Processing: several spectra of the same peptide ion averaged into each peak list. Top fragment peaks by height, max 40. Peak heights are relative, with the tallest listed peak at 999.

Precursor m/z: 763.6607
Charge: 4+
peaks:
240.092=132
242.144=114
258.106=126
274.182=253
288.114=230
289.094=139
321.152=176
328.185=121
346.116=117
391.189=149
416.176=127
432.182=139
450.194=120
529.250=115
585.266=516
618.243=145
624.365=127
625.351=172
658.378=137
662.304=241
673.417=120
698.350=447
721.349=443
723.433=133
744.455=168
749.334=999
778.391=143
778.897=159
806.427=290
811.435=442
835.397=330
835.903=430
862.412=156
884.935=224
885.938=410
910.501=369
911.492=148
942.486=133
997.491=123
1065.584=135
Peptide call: ALAPLSAVLDNLALSDVGLLDQISSADDVR - 60%
Identified fragments: y2 274.182, y6 662.304, y7 749.334, y8 862.412, b7 624.365, b8 723.433, b11 1065.584, internal VLD 328.185

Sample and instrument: The sample originates from Zea mays. Spectra were acquired by CID fragmentation.